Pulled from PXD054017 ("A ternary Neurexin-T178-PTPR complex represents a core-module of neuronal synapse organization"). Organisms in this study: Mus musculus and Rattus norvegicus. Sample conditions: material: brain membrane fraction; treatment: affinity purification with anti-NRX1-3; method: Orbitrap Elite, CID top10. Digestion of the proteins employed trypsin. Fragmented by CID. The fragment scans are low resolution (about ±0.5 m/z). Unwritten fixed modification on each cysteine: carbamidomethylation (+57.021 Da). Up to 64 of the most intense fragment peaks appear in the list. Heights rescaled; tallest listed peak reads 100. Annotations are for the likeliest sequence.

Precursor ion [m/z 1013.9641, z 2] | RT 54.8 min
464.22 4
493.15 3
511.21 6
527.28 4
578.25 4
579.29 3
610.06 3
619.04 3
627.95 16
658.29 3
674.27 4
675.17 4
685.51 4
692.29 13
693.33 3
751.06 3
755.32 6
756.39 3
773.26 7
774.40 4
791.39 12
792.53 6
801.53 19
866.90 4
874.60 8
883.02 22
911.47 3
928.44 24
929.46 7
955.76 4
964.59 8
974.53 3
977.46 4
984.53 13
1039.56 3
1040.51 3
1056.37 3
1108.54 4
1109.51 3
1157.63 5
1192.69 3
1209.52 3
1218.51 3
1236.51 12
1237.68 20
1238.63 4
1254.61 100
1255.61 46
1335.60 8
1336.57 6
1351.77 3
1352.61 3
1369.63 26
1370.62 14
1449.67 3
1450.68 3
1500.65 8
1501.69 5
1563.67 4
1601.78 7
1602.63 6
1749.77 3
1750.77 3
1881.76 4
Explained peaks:
m/z 464.22: y3
m/z 527.28: b4
m/z 578.25: y4
m/z 627.95: y10(2+)
m/z 658.29: b5
m/z 674.27: y5-H2O
m/z 685.51: y11(2+)
m/z 692.29: y5
m/z 693.33: y5 13C
m/z 751.06: y12(2+)
m/z 755.32: b6-H2O
m/z 756.39: b6-H2O 13C
m/z 773.26: b6
m/z 791.39: y6
m/z 792.53: y6 13C
m/z 801.53: y13(2+)
m/z 883.02: y14(2+)
m/z 911.47: y7-NH3
m/z 928.44: y7
m/z 929.46: y7 13C
m/z 964.59: y15(2+)
m/z 1039.56: y8-NH3
m/z 1157.63: y9
m/z 1218.51: b10-H2O
m/z 1236.51: b10
m/z 1237.68: y10-NH3
m/z 1238.63: y10-NH3 13C
m/z 1254.61: y10
m/z 1255.61: y10 13C
m/z 1335.60: b11
m/z 1336.57: b11 13C
m/z 1369.63: y11
m/z 1370.62: y11 13C
m/z 1449.67: b12
m/z 1450.68: b12 13C
m/z 1500.65: y12
m/z 1501.69: y12 13C
m/z 1563.67: b13
m/z 1601.78: y13
m/z 1602.63: y13 13C
m/z 1749.77: b14
m/z 1750.77: b14 13C
Peptide: VYYTMDPTQHVNNWMK
ID confidence: high
PTMs: none
Mass error: +2.9 ppm
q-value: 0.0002
Precursor neutral mass: 2025.914 Da